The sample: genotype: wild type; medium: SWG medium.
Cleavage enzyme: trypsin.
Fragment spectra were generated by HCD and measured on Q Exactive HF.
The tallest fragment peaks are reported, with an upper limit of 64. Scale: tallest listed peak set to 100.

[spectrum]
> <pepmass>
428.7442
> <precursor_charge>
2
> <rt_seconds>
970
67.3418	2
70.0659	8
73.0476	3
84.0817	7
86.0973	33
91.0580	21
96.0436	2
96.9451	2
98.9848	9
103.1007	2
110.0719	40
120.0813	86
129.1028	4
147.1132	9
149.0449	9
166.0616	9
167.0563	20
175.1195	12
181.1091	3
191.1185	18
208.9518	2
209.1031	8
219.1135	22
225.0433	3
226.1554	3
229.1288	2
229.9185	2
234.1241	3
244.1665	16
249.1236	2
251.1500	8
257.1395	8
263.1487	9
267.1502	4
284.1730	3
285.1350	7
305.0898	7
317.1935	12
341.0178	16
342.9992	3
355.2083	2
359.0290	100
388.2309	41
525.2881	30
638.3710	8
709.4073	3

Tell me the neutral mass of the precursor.
Taking the proton mass 1.00728 off the m/z and then multiplying by 2 gives 855.474 Da.

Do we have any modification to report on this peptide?
None to report.

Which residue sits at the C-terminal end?
Arginine, i.e. R.

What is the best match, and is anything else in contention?
FAIHAAAR
Certainty: very strong, 99%

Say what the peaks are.
immonium L/I = 86.0973, immonium H = 110.0719, immonium F = 120.0813, y1 = 175.1195, internal HA-CO = 181.1091, a2 = 191.1185, internal HA = 209.1031, b2 = 219.1135, y2-NH3 = 229.1288, internal IH = 251.1500, y5++ = 263.1487, y3 = 317.1935, y7++ = 355.2083, y4 = 388.2309, y5 = 525.2881, y6 = 638.3710, y7 = 709.4073

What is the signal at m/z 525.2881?
m/z 525.2881 is identified as y5, representing the last 5 residues (HAAAR), charge 1+.

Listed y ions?
y1, y3, y4, y5, y6 and y7.